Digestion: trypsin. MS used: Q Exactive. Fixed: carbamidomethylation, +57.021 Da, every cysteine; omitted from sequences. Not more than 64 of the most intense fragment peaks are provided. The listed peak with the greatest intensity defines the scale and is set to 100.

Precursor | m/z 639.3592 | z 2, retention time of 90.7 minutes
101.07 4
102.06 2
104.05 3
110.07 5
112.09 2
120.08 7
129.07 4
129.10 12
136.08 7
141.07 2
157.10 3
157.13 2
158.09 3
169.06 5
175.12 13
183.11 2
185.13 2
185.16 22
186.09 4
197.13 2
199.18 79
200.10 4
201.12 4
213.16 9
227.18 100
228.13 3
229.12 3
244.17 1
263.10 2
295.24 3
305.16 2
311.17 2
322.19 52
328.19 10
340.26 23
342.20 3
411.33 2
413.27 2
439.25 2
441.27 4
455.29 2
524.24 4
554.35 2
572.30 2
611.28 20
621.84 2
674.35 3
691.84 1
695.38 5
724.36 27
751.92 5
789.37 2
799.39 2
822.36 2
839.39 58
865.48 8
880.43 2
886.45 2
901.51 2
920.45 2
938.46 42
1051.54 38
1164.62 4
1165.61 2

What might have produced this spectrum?
LLLVDLSSDFR
Est. probability: 0.99

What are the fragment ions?
112.09 = imm. R-NH3, 120.08 = imm. F, 158.09 = y1-NH3, 175.12 = y1, 183.11 = int. LS-H2O, 185.16 = int. LV-CO, 199.18 = a2, 201.12 = int. LS, 213.16 = int. LV, 227.18 = b2, 229.12 = int. DL, 263.10 = int. DF, 305.16 = y2-NH3, 322.19 = y2, 328.19 = int. LVD, 340.26 = b3, 441.27 = int. LLVD, 524.24 = y4, 554.35 = b5, 611.28 = y5, 724.36 = y6, 822.36 = y7-NH3, 839.39 = y7, 920.45 = y8-H2O, 938.46 = y8, 1051.54 = y9, 1164.62 = y10

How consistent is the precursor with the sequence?
Since the calculated m/z is 639.3586, the error works out to +0.9 ppm.

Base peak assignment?
mz=227.18; ion=b2; description=the first 2 residues (LL), charge 1+

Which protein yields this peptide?
N-acetyl-gamma-glutamyl-phosphate reductase (argC, Q1D259), residues 105 to 115.